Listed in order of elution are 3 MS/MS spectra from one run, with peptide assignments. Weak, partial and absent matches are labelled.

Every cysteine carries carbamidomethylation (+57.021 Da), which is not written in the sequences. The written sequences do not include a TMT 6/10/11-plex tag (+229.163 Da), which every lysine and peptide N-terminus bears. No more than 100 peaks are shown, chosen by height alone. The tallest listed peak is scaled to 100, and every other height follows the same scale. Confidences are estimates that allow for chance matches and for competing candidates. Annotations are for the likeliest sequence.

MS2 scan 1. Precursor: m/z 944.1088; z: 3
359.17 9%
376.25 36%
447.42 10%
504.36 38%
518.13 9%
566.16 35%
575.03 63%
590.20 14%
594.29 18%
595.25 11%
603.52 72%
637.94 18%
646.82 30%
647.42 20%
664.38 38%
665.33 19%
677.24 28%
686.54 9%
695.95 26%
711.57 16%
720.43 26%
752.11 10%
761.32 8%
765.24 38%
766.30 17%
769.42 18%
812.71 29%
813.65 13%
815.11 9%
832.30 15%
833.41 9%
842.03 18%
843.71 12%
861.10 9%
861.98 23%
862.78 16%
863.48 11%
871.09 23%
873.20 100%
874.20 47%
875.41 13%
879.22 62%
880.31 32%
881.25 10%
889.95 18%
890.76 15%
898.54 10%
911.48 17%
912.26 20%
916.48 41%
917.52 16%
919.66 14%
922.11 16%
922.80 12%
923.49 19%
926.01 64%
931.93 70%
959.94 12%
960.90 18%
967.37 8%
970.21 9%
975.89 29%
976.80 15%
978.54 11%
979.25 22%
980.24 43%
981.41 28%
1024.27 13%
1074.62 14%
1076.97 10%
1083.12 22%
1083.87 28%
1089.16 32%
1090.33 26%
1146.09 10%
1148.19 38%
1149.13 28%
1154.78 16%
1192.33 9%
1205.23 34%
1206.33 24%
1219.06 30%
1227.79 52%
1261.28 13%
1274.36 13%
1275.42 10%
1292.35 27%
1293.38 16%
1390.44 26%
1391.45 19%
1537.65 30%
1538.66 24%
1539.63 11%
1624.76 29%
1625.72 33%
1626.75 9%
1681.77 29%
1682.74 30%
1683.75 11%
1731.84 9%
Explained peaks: y1 376.25 | y3 504.36 | y4 664.38 | y5 765.24 | y6 879.22 | y7 980.24 | y9 1148.19 | y10 1205.23 | y11 1292.35 | y11²⁺ 646.82 | y12²⁺ 720.43 | y15²⁺ 871.09 | y17²⁺ 979.25 | y19²⁺ 1076.97 | b3 590.20 | b4 677.24 | b6 873.20 | b8 1089.16 | b10 1261.28 | b11 1390.44 | b11²⁺ 695.95 | b12 1537.65 | b12²⁺ 769.42 | b13²⁺ 812.71 | b15²⁺ 889.95 | b17²⁺ 975.89 | b22²⁺ 1227.79 | b14-H2O²⁺ 832.30 | b16-H2O²⁺ 916.48 | y4 13C 665.33 | y5 13C 766.30 | b6 13C 874.20 | y6 13C 880.31 | y7 13C 981.41 | b8 13C 1090.33 | y9 13C 1149.13 | y10 13C 1206.33 | y11 13C 1293.38 | b11 13C 1391.45 | b12 13C 1538.66
Best hit: EACSPVSEGDEFSGPATNTCGAK via the M+1 peak, near certain, 99%
Explained intensity: 52%
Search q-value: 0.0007
Species: Homo sapiens

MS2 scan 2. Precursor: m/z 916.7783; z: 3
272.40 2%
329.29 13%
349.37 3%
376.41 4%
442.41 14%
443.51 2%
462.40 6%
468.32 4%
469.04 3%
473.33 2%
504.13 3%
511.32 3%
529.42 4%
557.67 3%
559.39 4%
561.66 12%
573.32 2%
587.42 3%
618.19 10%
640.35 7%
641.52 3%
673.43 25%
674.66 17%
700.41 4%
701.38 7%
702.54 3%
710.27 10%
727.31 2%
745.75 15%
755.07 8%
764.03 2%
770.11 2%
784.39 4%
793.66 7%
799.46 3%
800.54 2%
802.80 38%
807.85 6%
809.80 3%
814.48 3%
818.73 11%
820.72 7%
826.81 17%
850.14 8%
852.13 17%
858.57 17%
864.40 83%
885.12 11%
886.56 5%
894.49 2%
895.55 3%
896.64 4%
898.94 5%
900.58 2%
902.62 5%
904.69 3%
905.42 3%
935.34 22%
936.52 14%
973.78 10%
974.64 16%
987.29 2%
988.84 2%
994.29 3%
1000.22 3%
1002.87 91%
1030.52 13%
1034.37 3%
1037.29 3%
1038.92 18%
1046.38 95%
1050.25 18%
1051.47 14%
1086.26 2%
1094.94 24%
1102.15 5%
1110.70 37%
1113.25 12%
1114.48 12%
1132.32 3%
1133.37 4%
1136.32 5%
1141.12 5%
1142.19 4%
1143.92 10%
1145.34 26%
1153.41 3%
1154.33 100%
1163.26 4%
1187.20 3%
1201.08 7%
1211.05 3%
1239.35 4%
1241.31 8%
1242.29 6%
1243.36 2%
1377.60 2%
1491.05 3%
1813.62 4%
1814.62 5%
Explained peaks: y8 935.34 | y9 1050.25 | y15²⁺ 818.73 | y19²⁺ 1038.92 | b3 559.39 | b4 673.43 | b6 885.12 | b7 1000.22 | b8 1113.25 | b9 1241.31 | b14²⁺ 850.14 | b15 1813.62 | b19²⁺ 1143.92 | y10-H2O 1145.34 | y14-NH3²⁺ or y14-H2O²⁺ 745.75 | y8 13C 936.52 | b9 13C 1242.29 | b15 13C 1814.62
Best hit: TDLNPDN(+0.98)LQGGDDLDPNYVLSSR, toss-up, 60%; alternatively TDLN(+0.98)PDNLQGGDDLDPNYVLSSR, long shot, 25%
Species: Homo sapiens

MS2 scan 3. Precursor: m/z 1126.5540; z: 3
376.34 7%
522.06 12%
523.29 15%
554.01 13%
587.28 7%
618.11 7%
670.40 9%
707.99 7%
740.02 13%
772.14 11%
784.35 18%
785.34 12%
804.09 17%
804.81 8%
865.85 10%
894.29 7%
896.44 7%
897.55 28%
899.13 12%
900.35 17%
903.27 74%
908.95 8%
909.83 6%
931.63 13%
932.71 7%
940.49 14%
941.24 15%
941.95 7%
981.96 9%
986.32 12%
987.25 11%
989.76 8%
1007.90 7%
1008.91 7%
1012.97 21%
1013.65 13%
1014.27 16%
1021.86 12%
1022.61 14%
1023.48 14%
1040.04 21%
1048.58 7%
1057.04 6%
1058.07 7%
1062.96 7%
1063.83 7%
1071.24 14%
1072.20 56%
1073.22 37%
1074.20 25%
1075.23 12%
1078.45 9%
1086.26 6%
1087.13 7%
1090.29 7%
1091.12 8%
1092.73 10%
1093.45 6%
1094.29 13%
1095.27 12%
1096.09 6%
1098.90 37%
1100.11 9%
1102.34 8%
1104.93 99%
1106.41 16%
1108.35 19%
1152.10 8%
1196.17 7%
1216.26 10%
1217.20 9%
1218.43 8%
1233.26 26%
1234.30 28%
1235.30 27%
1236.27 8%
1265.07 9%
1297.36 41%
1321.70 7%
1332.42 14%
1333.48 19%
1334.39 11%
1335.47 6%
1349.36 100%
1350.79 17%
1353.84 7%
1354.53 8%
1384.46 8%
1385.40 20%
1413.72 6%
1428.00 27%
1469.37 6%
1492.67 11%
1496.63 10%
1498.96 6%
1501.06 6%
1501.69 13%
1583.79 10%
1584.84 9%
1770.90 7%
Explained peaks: y2 523.29 | y4 784.35 | y5 899.13 | y6 986.32 | y8 1233.26 | y9 1332.42 | y15²⁺ 1014.27 | b1 587.28 | b6 1106.41 | b7²⁺ 618.11 | b14²⁺ 1021.86 | b15²⁺ 1071.24 | y8-NH3 1216.26 | y8-NH3 13C 1217.20
Best hit: KIGSM(+15.99)DELEEGESYVCSSDNFFK via the M+3 peak, very likely, 85%; alternatively KIGSM(+15.99)DELEEGESYVCSSDN(+0.98)FFK via the M+2 peak, long shot, 15%
Explained intensity: 12%
Species: Homo sapiens

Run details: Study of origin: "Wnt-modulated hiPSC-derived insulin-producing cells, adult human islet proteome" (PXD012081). The sample comes from Homo sapiens. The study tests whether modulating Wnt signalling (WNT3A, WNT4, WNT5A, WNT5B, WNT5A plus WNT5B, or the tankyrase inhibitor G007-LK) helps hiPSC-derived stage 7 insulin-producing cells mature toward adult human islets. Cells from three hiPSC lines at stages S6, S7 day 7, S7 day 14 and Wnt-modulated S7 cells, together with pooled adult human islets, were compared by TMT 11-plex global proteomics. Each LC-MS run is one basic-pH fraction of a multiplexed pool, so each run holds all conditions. Protein cleavage by trypsin. How were the spectra acquired? On Orbitrap Fusion, using CID. Fragment masses are of low resolution, good to about 0.5 m/z.